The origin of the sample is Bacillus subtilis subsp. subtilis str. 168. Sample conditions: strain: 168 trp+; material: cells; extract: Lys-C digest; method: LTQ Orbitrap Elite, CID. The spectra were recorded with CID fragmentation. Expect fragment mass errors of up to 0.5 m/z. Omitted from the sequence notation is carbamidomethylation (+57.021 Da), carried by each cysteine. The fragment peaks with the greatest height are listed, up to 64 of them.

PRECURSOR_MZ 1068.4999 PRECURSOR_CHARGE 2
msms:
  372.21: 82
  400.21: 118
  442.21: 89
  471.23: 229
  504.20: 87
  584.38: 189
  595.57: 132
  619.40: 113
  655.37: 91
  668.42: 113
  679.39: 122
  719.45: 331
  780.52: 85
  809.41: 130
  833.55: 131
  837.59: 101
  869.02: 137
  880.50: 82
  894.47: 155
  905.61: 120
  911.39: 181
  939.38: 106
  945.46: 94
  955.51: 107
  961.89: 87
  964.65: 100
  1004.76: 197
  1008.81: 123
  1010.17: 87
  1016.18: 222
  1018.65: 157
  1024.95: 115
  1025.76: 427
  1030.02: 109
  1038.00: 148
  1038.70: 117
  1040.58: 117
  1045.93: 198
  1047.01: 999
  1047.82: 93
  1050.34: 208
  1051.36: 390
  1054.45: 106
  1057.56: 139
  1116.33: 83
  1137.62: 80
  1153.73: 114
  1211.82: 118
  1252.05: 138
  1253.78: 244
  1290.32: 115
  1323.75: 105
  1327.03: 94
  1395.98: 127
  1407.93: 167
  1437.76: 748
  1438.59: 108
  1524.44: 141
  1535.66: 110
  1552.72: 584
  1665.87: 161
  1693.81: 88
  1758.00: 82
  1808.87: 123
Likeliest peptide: (carb)-GGELALDPSPVYNNANGNYK [0.80]
Measured neutral mass: 2134.985 Da
Assignments: 372.21 is a4, 400.21 is b4, 471.23 is b5, 584.38 is b6, 719.45 is y13^2+, 780.52 is y7, 833.55 is y15^2+, 869.02 is y16^2+, 894.47 is y8, 1018.65 is y19^2+, 1040.58 is y9-17, 1057.56 is y9, 1253.78 is y11, 1437.76 is y13, 1438.59 is y13 13C, 1552.72 is y14, 1665.87 is y15, 1808.87 is b18-18